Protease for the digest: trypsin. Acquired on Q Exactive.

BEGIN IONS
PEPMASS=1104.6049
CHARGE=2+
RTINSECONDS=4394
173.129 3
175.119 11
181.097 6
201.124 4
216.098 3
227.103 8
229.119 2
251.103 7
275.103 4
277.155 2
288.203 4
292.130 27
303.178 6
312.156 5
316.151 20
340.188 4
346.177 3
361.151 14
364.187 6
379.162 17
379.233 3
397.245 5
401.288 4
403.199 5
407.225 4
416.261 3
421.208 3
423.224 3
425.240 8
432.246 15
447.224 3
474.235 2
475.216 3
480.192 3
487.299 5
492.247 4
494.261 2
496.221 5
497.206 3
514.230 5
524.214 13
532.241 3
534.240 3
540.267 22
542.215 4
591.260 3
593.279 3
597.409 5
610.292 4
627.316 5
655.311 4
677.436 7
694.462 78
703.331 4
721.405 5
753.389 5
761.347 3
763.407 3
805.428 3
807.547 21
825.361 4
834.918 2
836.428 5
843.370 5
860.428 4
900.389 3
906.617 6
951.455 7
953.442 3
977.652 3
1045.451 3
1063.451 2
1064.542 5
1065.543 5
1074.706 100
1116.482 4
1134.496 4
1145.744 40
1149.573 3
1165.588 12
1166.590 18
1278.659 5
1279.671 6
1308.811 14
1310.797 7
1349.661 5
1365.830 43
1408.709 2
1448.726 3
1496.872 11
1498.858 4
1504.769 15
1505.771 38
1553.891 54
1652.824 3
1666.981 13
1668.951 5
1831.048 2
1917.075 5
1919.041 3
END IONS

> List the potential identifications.
1) YQSYIGMGYAPAVLPPVILR (99%)

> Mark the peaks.
ion	m/z
y1	175.119
y2	288.203
y3	401.288
y5	597.409
y6	694.462
y7	807.547
y8	906.617
y9	977.652
y10	1074.706
y11	1145.744
y12	1308.811
y13	1365.830
y14	1496.872
y15	1553.891
y16	1666.981
y18	1917.075
b2	292.130
b3	379.162
b5	655.311
b7	843.370
b8	900.389
b9	1063.451
b10	1134.496
y6-17	677.436
b2-17	275.103
b3-18	361.151
b4-18	524.214
b7-18	825.361
b9-18	1045.451
b10-18	1116.482
a5	627.316
internal QS	216.098
internal SY	251.103
internal YI	277.155
internal SYI-18	346.177
internal SYI	364.187
internal YAPA	403.199
internal SYIG	421.208
internal QSYI	492.247

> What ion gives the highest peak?
For m/z 1074.706, the assignment is y10: the last 10 residues (PAVLPPVILR), charge 1+.

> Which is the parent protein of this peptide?
Glycine dehydrogenase (decarboxylating) (gcvP, Q7N199), residues 81 to 100.

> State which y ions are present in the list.
y1, y2, y3, y5, y6, y7, y8, y9, y10, y11, y12, y13, y14, y15, y16 and y18.